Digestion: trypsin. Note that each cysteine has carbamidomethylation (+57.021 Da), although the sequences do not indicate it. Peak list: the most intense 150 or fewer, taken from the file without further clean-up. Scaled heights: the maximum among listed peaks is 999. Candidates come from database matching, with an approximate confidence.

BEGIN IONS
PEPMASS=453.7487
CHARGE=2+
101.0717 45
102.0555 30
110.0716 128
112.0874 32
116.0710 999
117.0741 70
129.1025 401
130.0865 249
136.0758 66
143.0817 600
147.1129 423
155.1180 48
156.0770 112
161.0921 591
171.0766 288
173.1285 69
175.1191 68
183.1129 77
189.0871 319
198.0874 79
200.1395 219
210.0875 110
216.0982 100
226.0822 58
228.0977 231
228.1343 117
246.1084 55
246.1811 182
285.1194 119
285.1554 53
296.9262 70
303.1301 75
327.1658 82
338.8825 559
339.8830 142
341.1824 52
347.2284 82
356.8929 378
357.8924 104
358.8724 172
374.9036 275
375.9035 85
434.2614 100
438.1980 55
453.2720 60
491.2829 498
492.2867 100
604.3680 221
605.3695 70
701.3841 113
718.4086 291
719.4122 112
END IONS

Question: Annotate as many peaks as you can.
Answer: y1-H2O = 129.10 | y1-NH3 = 130.09 | y1 = 147.11 | a2 = 161.09 | b2-H2O = 171.08 | b2 = 189.09 | int(GST-H2O) = 228.10 | int(GST) = 246.11 | y2 = 246.18 | b3-H2O = 285.12 | int(NLG) = 285.16 | b3 = 303.13 | y3 = 347.23 | y4 = 434.26 | y5 = 491.28 | y5 isotope = 492.29 | y6 = 604.37 | y6 isotope = 605.37 | y7-NH3 = 701.38 | y7 = 718.41 | y7 isotope = 719.41

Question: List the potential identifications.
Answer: {"STNLGSTVK": 0.99}

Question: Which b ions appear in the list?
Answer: b2 and b3.

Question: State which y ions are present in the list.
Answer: y1, y2, y3, y4, y5, y6 and y7.

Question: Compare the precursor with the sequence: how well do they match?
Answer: Calculation gives m/z 453.7482, hence an error of +1.1 ppm.

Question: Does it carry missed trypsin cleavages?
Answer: Missed sites: 0.